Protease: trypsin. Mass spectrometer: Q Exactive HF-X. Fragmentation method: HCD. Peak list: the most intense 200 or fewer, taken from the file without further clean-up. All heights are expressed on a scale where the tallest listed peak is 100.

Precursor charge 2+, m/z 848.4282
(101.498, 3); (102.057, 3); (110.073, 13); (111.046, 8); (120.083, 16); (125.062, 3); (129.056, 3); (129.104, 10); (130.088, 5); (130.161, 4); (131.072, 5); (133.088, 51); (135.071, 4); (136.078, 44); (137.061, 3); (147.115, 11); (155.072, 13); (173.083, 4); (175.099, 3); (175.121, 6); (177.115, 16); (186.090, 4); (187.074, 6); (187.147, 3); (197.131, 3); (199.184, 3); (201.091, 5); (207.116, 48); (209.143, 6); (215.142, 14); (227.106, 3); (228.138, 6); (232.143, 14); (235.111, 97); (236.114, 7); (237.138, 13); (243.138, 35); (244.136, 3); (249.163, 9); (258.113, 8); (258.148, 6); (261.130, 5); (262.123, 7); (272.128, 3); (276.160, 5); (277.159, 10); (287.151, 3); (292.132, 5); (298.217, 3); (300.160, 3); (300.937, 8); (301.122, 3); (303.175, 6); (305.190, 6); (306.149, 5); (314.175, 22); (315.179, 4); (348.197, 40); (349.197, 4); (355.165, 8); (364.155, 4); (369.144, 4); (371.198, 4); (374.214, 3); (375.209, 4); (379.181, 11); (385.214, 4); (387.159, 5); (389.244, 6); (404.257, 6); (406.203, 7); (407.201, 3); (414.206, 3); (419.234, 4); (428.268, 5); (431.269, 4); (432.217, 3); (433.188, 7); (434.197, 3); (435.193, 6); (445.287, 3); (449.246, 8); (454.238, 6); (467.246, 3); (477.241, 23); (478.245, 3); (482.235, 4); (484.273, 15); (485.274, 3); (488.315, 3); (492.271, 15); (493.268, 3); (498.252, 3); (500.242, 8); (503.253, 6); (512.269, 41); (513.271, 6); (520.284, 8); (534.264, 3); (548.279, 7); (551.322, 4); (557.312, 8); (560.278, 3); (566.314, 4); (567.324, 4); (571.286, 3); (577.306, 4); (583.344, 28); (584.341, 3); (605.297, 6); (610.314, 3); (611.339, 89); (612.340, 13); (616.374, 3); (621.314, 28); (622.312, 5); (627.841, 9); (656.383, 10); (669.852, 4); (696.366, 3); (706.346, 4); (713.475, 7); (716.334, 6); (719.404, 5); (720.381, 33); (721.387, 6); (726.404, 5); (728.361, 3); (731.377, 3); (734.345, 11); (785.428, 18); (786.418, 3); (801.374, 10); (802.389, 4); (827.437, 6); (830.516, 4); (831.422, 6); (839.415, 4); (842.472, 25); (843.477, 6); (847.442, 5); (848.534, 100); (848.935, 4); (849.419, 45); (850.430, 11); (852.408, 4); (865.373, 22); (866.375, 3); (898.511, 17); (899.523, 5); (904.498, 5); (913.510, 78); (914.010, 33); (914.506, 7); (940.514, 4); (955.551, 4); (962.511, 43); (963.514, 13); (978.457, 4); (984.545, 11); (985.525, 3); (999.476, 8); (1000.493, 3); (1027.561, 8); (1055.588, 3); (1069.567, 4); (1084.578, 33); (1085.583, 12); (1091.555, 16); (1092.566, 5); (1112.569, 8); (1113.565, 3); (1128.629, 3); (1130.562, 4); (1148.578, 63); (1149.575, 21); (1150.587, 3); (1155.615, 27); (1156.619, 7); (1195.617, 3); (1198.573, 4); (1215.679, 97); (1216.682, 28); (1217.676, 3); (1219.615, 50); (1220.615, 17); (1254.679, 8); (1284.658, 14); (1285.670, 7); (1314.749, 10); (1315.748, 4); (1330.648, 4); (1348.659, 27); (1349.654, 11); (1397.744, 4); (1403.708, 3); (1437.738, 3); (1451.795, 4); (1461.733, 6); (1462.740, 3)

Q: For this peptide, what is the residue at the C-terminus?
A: The residue is arginine (R).

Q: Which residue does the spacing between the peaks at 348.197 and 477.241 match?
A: Delta = 129.044; match: glutamate (E) (residue mass 129.043).

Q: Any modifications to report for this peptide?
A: Yes. The peptide carries the following: oxidation on M13.

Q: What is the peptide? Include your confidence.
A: AYLEAGELEVELM(ox)GR
Conf.: 0.99

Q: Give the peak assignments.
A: Imm-E 102.06 | Imm-Y 136.08 | y(1) 175.12 | a(2) 207.12 | y(2) 232.14 | b(2) 235.11 | b(2) M+1 236.11 | EAG internal 258.11 | GEL internal 300.16 | LEA internal 314.18 | LEA internal M+1 315.18 | b(3) 348.20 | b(3) M+1 349.20 | LEAG internal 371.20 | y(3) 379.18 | EAGE internal 387.16 | YLE internal 406.20 | y(4)-CH4SO 428.27 | a(4) 449.25 | b(4) 477.24 | b(4) M+1 478.25 | y(4) 492.27 | a(5) 520.28 | b(5) 548.28 | y(5)-CH4SO 557.31 | a(6) 577.31 | b(6) 605.30 | y(11)^2+ 610.31 | y(5) 621.31 | y(5) M+1 622.31 | y(6)-CH4SO 656.38 | a(7) 706.35 | b(7)-H2O 716.33 | y(6) 720.38 | y(6) M+1 721.39 | y(13)^2+ 731.38 | b(7) 734.35 | y(7)-CH4SO 785.43 | y(7)-H2O 831.42 | prec-H2O^2+ 839.42 | y(8)-CH4SO 898.51 | y(8) 962.51 | y(8) M+1 963.51 | y(9)-CH4SO 1027.56 | y(10)-CH4SO 1084.58 | y(10)-CH4SO M+1 1085.58 | y(9) 1091.56 | y(9) M+1 1092.57 | y(10)-H2O 1130.56 | y(10) 1148.58 | y(10) M+1 1149.58 | y(10) M+2 1150.59 | y(11)-CH4SO 1155.62 | y(11)-CH4SO M+1 1156.62 | y(11) 1219.62 | y(11) M+1 1220.62 | y(12)-CH4SO 1284.66 | y(12)-CH4SO M+1 1285.67 | y(12)-H2O 1330.65 | y(12) 1348.66 | y(12) M+1 1349.65 | y(13)-CH4SO 1397.74 | y(13) 1461.73 | y(13) M+1 1462.74

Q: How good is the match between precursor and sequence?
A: Error +13.7 ppm vs. calculated m/z 848.4165.